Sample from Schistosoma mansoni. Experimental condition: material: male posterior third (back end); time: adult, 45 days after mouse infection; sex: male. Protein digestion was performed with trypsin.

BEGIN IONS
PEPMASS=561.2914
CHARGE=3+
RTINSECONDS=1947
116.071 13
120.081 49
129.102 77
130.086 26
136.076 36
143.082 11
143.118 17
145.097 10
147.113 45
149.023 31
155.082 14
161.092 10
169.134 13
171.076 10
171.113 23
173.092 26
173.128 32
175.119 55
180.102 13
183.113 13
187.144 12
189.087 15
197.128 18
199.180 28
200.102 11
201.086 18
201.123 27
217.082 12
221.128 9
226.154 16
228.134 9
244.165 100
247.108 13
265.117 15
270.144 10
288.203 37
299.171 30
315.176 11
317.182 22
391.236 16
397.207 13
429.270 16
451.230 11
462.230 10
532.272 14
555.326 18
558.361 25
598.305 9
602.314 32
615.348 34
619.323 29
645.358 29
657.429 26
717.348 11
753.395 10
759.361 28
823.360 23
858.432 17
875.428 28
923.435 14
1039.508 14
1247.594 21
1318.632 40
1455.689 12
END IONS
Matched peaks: 175.119: y1, 875.428: y7, 1247.594: y11, 1318.632: y12, 1455.689: y13, 199.180: a2
Assignment: LLHAAVSDTNDDVRR
Match probability: 90%
Molecular formula: C69H116N24O25
Calculated mass: 1680.8543 Da
Precursor mass error: -1.2 ppm
From protein: 26S proteasome non-ATPase regulatory subunit 1 (A0A5K4FCI3)
Organism: Schistosoma mansoni
Precursor neutral mass: 1680.852 Da
Order not fixed by the main ion series: A5-D8, T9-R14